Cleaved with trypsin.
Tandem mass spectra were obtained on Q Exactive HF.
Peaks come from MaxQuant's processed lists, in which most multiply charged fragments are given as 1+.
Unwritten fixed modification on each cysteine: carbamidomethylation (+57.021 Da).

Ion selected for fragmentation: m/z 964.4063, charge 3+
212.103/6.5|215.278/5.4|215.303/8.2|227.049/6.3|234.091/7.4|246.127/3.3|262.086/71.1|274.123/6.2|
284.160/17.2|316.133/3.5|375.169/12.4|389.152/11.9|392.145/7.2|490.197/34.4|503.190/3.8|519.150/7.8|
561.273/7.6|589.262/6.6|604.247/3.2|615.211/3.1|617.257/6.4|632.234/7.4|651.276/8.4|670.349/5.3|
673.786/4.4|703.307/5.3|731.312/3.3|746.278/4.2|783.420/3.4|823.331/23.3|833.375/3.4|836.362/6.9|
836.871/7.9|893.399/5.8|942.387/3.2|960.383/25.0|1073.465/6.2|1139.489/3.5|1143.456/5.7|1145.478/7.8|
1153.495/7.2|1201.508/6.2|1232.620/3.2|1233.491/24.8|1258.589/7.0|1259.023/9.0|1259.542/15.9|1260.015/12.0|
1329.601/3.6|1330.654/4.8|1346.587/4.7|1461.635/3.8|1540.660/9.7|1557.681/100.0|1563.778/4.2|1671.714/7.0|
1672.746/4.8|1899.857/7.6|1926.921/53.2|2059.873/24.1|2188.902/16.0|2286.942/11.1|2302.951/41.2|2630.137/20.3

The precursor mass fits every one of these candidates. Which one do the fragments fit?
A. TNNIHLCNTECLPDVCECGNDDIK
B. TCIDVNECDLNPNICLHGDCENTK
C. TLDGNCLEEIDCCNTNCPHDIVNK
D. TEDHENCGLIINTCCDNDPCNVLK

B. Counting the matched b and y ions gives 2 for A, 24 for B, 0 for C and 0 for D.

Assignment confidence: very strong
Peak assignments:
  1557.68 y13
  262.09 b2
  2302.95 y19
  490.20 b4
  960.38 y8
  1233.49 y10
  2059.87 y17
  823.33 y7
  2630.14 y22
  2188.90 y18
  375.17 b3
  389.15 internal CID
  1540.66 y13-NH3
  1259.02 y21^2
  651.28 y5
  836.87 y14^2+i
  519.15 internal NECD
  1899.86 y16
  561.27 a5
  234.09 a2
  1671.71 y14
  836.36 y14^2
  589.26 b5
  212.10 internal NP
  617.26 y10^2
  1073.47 y9
  1201.51 y20^2
  274.12 internal CI
  1143.46 y19-NH3^2
  703.31 b6
  1346.59 y11
  673.79 y11^2
  503.19 internal VNEC
  246.13 y4^2
  942.39 y8-H2O